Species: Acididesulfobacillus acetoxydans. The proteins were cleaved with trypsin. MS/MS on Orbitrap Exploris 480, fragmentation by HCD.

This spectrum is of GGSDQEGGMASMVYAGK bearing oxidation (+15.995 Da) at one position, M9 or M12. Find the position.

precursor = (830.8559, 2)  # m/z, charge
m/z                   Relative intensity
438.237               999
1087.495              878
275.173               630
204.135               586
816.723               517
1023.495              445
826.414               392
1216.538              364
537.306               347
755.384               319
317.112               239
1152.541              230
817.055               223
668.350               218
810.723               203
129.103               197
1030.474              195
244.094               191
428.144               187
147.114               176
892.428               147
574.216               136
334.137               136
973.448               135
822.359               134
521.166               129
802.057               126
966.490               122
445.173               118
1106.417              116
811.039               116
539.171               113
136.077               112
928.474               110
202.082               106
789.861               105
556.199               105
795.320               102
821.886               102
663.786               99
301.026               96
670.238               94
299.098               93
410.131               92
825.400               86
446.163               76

The peptide is GGSDQEGGM[Oxidation]ASMVYAGK; the site is M9. A modification at M9 accounts for y6 at 668.350, y7 at 755.384 and y8 at 826.414, whereas one at M12 does not.

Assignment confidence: confident, 99%
Peaks accounted for: 147.114 = y1, 204.135 = y2, 275.173 = y3, 438.237 = y4, 537.306 = y5, 668.350 = y6, 755.384 = y7, 826.414 = y8, 973.448 = y9, 1030.474 = y10, 1087.495 = y11, 1216.538 = y12, 202.082 = b3, 317.112 = b4, 445.173 = b5, 574.216 = b6, 129.103 = y1-H2O, 1023.495 = y11-CH4SO, 1152.541 = y12-CH4SO, 299.098 = b4-H2O, 428.144 = b5-NH3, 556.199 = b6-H2O, 670.238 = b8-H2O, 244.094 = DQ internal, 136.077 = imm. Y